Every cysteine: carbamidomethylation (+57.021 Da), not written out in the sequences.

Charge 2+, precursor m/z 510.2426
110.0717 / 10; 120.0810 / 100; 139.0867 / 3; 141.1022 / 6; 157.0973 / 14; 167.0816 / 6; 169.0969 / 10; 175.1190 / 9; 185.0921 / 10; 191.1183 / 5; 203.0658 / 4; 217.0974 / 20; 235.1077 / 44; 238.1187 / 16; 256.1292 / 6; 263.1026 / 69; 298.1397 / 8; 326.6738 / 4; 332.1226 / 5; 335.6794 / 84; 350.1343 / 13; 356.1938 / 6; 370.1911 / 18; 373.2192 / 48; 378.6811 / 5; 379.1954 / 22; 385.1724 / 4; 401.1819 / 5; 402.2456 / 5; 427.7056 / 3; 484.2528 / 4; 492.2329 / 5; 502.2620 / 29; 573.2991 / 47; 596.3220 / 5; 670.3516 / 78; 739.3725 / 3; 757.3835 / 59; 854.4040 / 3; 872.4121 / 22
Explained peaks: y6++ (335.6794) | y6+ (670.3516) | y3+ (373.2192) | y5+ (573.2991) | b2+ (235.1077) | b2-H2O+ (217.0974) | b3+ (350.1343) | int(AP) (169.0969) | y1+ (175.1190) | int(PEA) (298.1397) | int(AP-CO) (141.1022) | y3-NH3+ (356.1938) | b3-H2O+ (332.1226) | y6-H2O++ (326.6738)
Candidate: AYDPEAPTR
Chance of being right: 70%
Alternatives: AYDPAEPTR (prob. 25%)
Neutral mass: 1018.471 Da

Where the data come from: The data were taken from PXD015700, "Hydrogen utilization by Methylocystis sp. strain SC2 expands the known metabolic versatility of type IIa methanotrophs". The sample under study is from Methylocystis hydrogenophila. Recorded for this sample: strain: SC2; material: cells. Protease: trypsin. The experiment used Q Exactive as its mass spectrometer.